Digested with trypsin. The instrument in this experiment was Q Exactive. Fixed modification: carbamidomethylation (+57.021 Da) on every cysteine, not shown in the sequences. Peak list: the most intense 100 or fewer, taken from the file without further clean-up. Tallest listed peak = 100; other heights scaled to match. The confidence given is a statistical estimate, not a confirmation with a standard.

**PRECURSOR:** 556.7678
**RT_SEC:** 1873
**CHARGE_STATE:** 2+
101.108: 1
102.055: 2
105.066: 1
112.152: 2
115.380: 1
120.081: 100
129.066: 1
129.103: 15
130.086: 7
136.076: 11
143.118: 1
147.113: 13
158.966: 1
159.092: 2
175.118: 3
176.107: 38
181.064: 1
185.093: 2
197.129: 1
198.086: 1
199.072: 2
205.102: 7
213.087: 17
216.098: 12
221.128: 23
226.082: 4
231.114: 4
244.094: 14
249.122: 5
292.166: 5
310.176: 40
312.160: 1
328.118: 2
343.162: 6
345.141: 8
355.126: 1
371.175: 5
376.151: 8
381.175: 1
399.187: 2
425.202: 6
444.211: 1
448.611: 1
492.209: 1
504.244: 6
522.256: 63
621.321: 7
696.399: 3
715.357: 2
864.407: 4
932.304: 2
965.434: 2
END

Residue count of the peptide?
Residue count: 9.

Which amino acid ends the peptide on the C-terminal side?
That is lysine (K).

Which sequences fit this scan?
FTNEVPDYK 0.99

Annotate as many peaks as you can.
| m/z | ion |
|---|---|
| 147.113 | y1 |
| 310.176 | y2 |
| 425.202 | y3 |
| 522.256 | y4 |
| 621.321 | y5 |
| 864.407 | y7 |
| 249.122 | b2 |
| 492.209 | b4 |
| 129.103 | y1-H2O |
| 130.086 | y1-NH3 |
| 292.166 | y2-H2O |
| 504.244 | y4-H2O |
| 231.114 | b2-H2O |
| 221.128 | a2 |
| 185.093 | internal PD-CO |
| 197.129 | internal VP |
| 198.086 | internal TN-H2O |
| 213.087 | internal PD |
| 216.098 | internal TN |
| 226.082 | internal NE-H2O |
| 244.094 | internal NE |
| 343.162 | internal NEV |
| 345.141 | internal TNE |
| 376.151 | internal PDY |
| 444.211 | internal TNEV |
| 101.108 | K immonium |
| 102.055 | E immonium |
| 120.081 | F immonium |
| 136.076 | Y immonium |